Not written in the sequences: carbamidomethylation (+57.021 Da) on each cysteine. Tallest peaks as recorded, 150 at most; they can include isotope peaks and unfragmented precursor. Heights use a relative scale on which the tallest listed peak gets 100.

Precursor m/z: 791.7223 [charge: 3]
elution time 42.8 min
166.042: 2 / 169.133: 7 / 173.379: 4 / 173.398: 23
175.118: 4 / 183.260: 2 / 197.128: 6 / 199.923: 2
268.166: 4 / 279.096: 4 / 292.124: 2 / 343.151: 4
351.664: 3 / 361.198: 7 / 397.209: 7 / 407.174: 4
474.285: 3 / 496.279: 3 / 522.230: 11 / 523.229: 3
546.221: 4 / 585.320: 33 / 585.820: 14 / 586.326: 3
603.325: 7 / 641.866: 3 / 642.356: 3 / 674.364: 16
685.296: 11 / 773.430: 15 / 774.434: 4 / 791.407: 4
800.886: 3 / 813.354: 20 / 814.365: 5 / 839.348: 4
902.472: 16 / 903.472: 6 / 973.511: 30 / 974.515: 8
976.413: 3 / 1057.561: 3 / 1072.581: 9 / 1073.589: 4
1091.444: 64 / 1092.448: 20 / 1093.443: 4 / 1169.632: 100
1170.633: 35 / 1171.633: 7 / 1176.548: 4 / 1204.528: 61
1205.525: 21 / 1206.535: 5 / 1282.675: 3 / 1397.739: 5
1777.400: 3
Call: HDPTAYQYDIPVAEVAELWR
Estimated probability: 99%
Modified residues: none
Chemical formula: C109H157N27O33
Precursor error: +0.6 ppm
Matched intensity: 90%
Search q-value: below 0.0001
Termini: one end was not made by the enzyme
Order not shown by the fragments: H1-A5
Peaks accounted for:
1169.632 → y10
1091.444 → b9
1204.528 → b10
1170.633 → y10 13C
585.320 → y10^2+
973.511 → y8
1205.525 → b10 13C
813.354 → b7
1092.448 → b9 13C
674.364 → y5
902.472 → y7
773.430 → y6
585.820 → y10^2+ 13C
685.296 → b6
522.230 → b5
1072.581 → y9
974.515 → y8 13C
361.198 → y2
169.133 → internal PV-CO
397.209 → internal PVAE
603.325 → y4
1171.633 → y10 13C2
903.472 → y7 13C
197.128 → internal PV
1206.535 → b10 13C2
814.365 → b7 13C
1397.739 → y12
279.096 → internal YD
1093.443 → b9 13C2
268.166 → internal PVA
546.221 → b9^2+
774.434 → y6 13C
1073.589 → y9 13C
175.118 → y1
343.151 → b6^2+
976.413 → b8
474.285 → y3
496.279 → internal PVAEV
641.866 → y11^2+
523.229 → b5 13C
586.326 → y10^2+ 13C2

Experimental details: Source species: Ferrimicrobium acidiphilum DSM 19497. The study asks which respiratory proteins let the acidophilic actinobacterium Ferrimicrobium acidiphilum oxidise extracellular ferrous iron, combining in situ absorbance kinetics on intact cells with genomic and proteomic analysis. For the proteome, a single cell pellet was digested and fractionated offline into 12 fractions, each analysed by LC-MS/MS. Recorded for this sample: run type: fraction series; strain: DSM 19497; material: cells; fraction: basic reverse phase fraction 11. Cleaved with trypsin. Acquisition: HCD on Orbitrap Fusion.